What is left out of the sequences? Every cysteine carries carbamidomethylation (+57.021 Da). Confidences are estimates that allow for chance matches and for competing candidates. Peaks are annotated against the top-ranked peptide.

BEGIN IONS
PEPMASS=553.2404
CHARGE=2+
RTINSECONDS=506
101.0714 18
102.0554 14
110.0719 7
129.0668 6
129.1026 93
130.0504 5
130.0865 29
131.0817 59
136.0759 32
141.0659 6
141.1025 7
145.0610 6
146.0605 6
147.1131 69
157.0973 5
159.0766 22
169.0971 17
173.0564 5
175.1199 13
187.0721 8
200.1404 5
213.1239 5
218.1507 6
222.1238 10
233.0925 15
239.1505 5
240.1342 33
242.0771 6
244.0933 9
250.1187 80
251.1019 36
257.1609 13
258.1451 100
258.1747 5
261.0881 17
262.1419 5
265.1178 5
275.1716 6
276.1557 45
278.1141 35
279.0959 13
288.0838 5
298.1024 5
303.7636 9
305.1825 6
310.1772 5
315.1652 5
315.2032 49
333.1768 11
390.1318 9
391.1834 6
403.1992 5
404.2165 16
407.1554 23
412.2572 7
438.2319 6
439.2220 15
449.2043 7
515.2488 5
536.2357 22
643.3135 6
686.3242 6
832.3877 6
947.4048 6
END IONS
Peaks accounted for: 147.1131 [y1]; 276.1557 [y2]; 333.1768 [y3]; 404.2165 [y4]; 832.3877 [y8]; 947.4048 [y9]; 159.0766 [b2]; 129.1026 [y1-H2O]; 130.0865 [y1-NH3]; 258.1451 [y2-H2O]; 315.1652 [y3-H2O]; 515.2488 [y5-NH3]; 141.0659 [b2-H2O]; 131.0817 [a2]; 244.0933 [int(ADG)]; 288.0838 [int(DGD)]; 101.0714 [Q immonium]; 102.0554 [E immonium]
Best candidate: SADGDQQAGEK
Chance of being right: 99%
Modifications: none | Precursor error: -1.9 ppm | Intensity explained: 46% | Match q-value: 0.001 | Source protein: La-related protein 1 (larp, Q9VAW5) | Residues: 236-246 | Taxon: Drosophila melanogaster | Stretches of unproven order: S1-A2, G4-Q7

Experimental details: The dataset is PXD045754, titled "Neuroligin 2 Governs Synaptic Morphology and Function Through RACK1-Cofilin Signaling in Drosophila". The sample comes from Drosophila melanogaster. Sample details: extract: affinity pull-down. Protein cleavage by trypsin. Note that the data were acquired on Q Exactive with HCD fragmentation.